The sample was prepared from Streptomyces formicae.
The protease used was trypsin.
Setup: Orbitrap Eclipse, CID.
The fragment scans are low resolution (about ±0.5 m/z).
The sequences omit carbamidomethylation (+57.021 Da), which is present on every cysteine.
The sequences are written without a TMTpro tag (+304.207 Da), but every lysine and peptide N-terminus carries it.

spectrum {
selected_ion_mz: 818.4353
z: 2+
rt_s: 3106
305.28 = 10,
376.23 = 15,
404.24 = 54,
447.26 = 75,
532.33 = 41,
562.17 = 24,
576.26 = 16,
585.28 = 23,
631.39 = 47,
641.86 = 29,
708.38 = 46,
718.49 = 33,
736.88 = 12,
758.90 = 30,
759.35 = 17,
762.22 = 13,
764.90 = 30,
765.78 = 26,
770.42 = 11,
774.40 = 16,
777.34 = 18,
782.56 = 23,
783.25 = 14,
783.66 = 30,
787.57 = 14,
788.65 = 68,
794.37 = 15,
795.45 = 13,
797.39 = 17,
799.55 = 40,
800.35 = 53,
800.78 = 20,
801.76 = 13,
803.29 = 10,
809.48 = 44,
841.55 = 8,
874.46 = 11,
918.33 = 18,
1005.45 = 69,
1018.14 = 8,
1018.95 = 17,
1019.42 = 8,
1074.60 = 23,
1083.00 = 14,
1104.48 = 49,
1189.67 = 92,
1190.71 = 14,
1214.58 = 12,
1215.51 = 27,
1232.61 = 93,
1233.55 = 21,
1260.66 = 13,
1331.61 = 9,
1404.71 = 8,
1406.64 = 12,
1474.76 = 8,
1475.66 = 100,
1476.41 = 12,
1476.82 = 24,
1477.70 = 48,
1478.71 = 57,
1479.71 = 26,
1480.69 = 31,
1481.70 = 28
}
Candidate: VQVSVGAEDASGGR 0.99
Chemical formula: C61[13C]7H115N19[15N]2O25
Calculated monoisotopic mass: 1634.8549 Da
Precursor error: +0.7 ppm
Intensity explained: 46%
Bonds covered: 9 of 13
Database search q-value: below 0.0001
Taxon: Streptomyces formicae
Observed mass: 1634.856 Da
Order taken from the database: V5-G6, A7-E8, S11-G12, G13-R14
Fragment annotation: 376.23 y4; 404.24 b1; 447.26 y5; 532.33 b2; 562.17 y6; 631.39 b3; 718.49 b4; 762.22 y8; 799.55 b5-18; 809.48 precursor-18(2+); 874.46 b6; 918.33 y10; 1005.45 y11; 1074.60 b8; 1104.48 y12; 1189.67 b9; 1190.71 b9 iso1; 1214.58 y13-18; 1215.51 y13-17; 1232.61 y13; 1233.55 y13 iso1; 1260.66 b10; 1404.71 b12